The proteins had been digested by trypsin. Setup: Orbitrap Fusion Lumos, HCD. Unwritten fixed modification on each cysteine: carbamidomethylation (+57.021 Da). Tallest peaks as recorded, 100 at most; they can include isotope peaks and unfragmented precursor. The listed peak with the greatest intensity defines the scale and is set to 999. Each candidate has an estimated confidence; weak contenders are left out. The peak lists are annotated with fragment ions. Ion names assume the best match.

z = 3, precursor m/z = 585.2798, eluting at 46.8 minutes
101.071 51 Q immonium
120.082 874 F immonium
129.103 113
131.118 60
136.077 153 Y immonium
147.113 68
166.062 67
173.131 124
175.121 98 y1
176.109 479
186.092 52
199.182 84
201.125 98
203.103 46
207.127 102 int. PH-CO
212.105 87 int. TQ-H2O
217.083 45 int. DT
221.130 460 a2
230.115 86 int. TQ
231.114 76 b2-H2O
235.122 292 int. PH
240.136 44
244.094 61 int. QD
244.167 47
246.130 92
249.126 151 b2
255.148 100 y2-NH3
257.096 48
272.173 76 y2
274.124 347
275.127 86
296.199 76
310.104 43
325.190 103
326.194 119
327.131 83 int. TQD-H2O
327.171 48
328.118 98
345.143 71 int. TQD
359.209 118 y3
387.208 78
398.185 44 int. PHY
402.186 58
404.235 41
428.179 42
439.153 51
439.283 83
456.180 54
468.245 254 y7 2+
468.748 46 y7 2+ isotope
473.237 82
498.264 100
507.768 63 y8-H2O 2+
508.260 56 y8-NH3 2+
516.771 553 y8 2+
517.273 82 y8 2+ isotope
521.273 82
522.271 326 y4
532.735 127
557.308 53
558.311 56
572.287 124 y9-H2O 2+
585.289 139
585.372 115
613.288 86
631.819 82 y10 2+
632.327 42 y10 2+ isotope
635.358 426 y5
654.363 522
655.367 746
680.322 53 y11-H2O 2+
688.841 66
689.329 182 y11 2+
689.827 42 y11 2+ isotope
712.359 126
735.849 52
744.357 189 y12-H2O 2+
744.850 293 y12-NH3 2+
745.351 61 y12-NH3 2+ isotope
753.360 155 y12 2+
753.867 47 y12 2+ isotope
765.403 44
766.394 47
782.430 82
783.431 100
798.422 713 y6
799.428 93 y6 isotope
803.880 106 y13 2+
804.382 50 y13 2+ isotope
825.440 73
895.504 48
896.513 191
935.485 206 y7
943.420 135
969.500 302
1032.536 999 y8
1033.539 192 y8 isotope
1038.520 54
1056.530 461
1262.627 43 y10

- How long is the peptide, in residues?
  14 amino acid residues.

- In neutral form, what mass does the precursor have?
  The neutral mass is 1752.818 Da, from (m/z − 1.00728) × 3.

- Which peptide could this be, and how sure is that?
  FTQDTQ[+0.9840]PHYIYSPR
Assignment confidence: 0.98

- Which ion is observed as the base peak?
  Assignment for m/z 1032.536: y8, i.e. the last 8 residues (PHYIYSPR), charge 1+.

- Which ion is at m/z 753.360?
  m/z 753.360 is y12 2+: the last 12 residues (QDTQPHYIYSPR), charge 2+.

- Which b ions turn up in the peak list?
  b2.

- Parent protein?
  Cytoplasmic dynein 1 heavy chain 1 (DYNC1H1, Q14204), residues 2784 to 2797.